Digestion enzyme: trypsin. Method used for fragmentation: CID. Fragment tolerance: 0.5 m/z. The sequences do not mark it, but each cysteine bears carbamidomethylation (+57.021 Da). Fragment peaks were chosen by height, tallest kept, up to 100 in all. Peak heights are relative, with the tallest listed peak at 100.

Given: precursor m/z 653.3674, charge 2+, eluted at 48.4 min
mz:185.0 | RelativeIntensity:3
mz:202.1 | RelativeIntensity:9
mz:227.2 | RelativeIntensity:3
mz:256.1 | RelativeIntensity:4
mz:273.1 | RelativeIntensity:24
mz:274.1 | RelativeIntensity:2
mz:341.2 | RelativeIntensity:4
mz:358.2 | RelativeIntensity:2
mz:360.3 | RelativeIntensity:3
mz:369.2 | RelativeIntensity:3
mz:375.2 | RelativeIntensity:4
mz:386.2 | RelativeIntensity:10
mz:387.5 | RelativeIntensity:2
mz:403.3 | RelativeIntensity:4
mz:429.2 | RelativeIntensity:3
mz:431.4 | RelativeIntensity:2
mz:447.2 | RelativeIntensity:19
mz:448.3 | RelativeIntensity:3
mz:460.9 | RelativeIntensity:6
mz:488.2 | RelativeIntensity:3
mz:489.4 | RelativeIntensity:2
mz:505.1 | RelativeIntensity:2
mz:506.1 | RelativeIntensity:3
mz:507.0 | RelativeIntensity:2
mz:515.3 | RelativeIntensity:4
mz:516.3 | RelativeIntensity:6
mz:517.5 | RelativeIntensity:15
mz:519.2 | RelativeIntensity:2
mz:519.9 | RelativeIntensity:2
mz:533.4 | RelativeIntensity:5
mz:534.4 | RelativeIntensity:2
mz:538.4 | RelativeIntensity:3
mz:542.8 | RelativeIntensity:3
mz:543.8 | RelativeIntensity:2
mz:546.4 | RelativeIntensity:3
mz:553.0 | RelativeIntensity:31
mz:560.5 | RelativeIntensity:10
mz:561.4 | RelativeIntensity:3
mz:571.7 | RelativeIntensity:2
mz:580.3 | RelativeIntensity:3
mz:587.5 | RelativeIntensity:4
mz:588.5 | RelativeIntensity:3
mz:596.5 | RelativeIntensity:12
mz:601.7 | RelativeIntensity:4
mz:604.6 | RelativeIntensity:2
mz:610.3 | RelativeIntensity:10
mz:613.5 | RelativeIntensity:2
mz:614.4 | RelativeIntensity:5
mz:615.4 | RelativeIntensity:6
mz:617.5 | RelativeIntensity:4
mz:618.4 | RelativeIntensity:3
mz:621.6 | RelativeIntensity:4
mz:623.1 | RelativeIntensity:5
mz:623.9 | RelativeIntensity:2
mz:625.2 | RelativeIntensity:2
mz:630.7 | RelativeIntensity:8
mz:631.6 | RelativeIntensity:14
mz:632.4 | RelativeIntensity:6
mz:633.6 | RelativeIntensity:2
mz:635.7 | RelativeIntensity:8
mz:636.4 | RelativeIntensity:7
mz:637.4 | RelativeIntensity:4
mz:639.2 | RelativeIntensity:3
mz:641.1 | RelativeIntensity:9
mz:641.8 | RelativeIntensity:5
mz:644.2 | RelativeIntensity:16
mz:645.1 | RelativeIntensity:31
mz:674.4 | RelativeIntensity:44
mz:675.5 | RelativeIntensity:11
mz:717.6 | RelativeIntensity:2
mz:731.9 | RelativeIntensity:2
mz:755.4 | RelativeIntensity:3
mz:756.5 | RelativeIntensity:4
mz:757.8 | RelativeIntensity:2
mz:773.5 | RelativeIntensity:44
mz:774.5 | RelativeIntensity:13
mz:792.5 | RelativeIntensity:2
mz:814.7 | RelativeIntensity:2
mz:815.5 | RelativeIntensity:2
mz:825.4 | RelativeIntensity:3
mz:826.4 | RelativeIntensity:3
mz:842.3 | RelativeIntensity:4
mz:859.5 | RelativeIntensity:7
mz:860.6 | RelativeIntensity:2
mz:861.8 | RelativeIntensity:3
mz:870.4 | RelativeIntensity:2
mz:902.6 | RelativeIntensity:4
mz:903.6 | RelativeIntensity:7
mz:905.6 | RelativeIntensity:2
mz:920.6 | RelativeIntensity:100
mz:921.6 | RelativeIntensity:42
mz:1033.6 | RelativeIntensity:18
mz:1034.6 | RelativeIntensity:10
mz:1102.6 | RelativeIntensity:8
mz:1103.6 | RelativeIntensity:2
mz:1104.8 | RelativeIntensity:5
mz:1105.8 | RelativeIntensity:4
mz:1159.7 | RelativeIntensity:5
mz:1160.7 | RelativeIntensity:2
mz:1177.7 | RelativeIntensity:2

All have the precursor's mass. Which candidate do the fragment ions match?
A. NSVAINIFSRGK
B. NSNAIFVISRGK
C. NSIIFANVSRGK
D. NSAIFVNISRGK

D fits best. Tally of matched b and y ions: 10 for A, 13 for B, 11 for C and 22 for D.

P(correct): 0.99
Ion assignments:
185.0: b2-NH3+
202.1: b2+
256.1: b3-NH3+
273.1: b3+
358.2: a4+
360.3: y3+
369.2: b4-NH3+
386.2: b4+
447.2: y4+
448.3: y4+ isotope
515.3: b5-H2O+
516.3: b5-NH3+
517.5: y9++
533.4: b5+
534.4: b5+ isotope
553.0: y10++
560.5: y5+
561.4: y5+ isotope
596.5: y11++
614.4: b6-H2O+
615.4: b6-NH3+
632.4: b6+
633.6: b6+ isotope
644.2: precursor-H2O++
674.4: y6+
675.5: y6+ isotope
773.5: y7+
774.5: y7+ isotope
859.5: b8+
860.6: b8+ isotope
920.6: y8+
921.6: y8+ isotope
1033.6: y9+
1034.6: y9+ isotope
1102.6: b10+
1103.6: b10+ isotope
1159.7: b11+
1160.7: b11+ isotope